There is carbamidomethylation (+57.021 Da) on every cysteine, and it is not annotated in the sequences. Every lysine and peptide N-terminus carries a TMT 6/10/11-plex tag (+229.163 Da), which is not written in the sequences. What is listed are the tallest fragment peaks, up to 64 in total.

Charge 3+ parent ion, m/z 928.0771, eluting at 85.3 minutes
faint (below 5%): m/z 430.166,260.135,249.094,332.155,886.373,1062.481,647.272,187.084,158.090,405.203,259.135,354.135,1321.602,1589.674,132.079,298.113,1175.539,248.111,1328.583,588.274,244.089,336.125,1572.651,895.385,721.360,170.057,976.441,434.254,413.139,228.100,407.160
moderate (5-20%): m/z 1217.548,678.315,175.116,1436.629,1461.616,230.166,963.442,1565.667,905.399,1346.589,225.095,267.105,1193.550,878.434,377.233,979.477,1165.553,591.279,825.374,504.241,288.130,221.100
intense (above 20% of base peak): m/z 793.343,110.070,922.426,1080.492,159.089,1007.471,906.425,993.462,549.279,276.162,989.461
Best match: FGDEDITWQDEHSAPFSWETR (0.99)
Theoretical neutral mass: 2781.2510 Da | Bond coverage: 19 of 20 | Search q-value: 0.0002 | Organism: Mus musculus | Measured neutral mass: 2781.209 Da | Order taken from the database: E4-D5
Fragment annotation: 110.07 -> immonium H; 158.09 -> y1-NH3; 159.09 -> immonium W; 175.12 -> y1; 225.10 -> int(HS); 230.17 -> tag ion; 244.09 -> int(QD); 249.09 -> int(EH-H2O); 259.14 -> y2-NH3; 260.14 -> int(TW-CO); 267.11 -> int(EH); 276.16 -> y2; 288.13 -> int(TW); 332.16 -> int(PFS); 336.13 -> int(EHS-H2O); 354.14 -> int(EHS); 377.23 -> b1; 405.20 -> y3; 430.17 -> int(WQD); 434.25 -> b2; 549.28 -> b3; 591.28 -> y4; 647.27 -> int(PFSWE); 678.32 -> y5; 793.34 -> b5; 825.37 -> y6; 878.43 -> a6; 886.37 -> b13-H2O^2; 895.39 -> b13^2; 905.40 -> y7-NH3; 906.43 -> b6; 922.43 -> y7; 976.44 -> y8-NH3; 979.48 -> a7; 989.46 -> b7-H2O; 993.46 -> y8; 1007.47 -> b7; 1062.48 -> y9-H2O; 1080.49 -> y9; 1165.55 -> a8; 1175.54 -> b8-H2O; 1193.55 -> b8; 1217.55 -> y10; 1321.60 -> b9; 1328.58 -> y11-H2O; 1346.59 -> y11; 1436.63 -> b10; 1461.62 -> y12; 1565.67 -> b11; 1572.65 -> y13-NH3; 1589.67 -> y13

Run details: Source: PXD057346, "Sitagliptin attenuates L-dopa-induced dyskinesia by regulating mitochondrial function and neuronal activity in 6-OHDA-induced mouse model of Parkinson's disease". The sample analysed here came from Mus musculus. The sample: run type: fraction series; material: striatum; mixed conditions: vehicle + L-dopa and sitagliptin + L-dopa; fraction: fraction 07. Enzymatic digestion was performed using trypsin. The spectra come from Orbitrap Exploris 240, and fragmentation was by HCD.